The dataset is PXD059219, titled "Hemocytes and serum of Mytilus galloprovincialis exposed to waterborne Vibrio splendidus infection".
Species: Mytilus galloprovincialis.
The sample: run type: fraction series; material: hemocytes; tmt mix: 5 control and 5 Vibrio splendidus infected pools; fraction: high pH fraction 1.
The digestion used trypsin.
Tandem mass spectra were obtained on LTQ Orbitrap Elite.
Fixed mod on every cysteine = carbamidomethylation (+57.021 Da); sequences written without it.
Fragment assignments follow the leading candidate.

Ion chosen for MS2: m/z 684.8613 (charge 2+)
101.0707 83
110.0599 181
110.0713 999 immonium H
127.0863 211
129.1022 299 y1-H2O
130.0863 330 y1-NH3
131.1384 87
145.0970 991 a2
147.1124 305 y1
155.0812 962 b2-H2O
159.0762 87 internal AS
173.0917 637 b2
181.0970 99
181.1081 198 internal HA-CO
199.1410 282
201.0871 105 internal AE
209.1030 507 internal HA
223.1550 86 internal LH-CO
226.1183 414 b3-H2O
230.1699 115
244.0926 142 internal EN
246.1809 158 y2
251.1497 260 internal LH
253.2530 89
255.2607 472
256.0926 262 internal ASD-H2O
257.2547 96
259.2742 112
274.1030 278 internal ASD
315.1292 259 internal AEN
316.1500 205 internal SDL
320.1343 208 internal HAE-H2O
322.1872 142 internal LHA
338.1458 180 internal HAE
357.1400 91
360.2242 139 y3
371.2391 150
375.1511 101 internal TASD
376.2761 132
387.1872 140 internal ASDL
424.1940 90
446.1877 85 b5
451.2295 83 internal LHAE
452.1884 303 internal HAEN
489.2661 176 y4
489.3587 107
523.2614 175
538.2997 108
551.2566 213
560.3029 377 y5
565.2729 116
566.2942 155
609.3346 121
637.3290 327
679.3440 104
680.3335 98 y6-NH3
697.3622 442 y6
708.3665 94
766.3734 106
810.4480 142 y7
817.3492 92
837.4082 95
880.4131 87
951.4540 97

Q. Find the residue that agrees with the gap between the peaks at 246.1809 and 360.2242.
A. That is a gap of 114.0433, so it matches asparagine (N) (residue mass 114.0429).

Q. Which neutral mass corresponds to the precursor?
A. The calculation (m/z − 1.00728) × 2 returns 1367.708 Da.

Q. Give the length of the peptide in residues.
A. Peptide length = 13 residues.

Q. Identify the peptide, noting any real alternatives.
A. ATASDLLHAENVK
Probability: 0.99
Runners-up: -

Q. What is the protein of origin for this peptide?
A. Radixin (MGAL_10B045626, A0A8B6GN93), residues 282 to 294.

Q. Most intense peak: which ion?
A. m/z 110.0713 corresponds to immonium H, i.e. the immonium ion of histidine.

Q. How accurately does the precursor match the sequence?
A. The computed m/z is 684.8595; the error is therefore +2.6 ppm.